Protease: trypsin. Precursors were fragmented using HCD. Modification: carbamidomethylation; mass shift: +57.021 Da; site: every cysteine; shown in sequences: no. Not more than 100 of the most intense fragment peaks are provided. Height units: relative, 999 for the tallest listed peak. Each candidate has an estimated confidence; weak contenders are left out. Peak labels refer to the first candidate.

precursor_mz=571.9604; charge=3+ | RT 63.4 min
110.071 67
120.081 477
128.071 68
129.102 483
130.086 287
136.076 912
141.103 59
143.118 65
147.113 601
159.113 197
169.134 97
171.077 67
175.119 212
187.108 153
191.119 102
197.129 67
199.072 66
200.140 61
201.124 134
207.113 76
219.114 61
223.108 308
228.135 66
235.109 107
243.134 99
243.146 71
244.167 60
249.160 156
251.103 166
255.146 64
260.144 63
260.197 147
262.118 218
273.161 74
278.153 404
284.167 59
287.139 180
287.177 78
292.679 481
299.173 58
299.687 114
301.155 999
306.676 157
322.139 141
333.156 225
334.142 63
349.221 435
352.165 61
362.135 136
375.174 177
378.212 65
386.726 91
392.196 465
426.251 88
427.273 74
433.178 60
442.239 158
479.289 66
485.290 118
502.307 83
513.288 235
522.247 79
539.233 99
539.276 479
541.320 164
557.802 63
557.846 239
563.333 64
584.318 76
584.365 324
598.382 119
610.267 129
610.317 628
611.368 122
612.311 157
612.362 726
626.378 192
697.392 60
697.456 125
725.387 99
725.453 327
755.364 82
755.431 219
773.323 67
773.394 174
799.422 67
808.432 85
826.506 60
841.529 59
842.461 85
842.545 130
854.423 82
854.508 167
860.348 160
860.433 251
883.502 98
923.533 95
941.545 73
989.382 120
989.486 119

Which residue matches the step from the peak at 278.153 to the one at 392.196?
A residue mass of 114.043, that of asparagine (N), matches the observed gap of 114.043.

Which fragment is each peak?
Y immonium: 136.076
y1: 147.113
a1: 129.102
F immonium: 120.081
y3: 392.196
y2: 278.153
y1-NH3: 130.086
AFN internal: 333.156
y3-NH3: 375.174
b6 2+: 306.676
SYA internal: 322.139
y4-NH3: 522.247
b4: 427.273
b2: 228.135
y2-H2O: 260.144
a2: 200.140
b3: 299.173

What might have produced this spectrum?
[Carbamyl]-IAAKNALESYAFNMK [0.99]

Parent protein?
Heat shock 70 kDa protein 1-like (HSPA1L, P34931), residues 538 to 552.

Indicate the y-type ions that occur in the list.
y1, y2 and y3.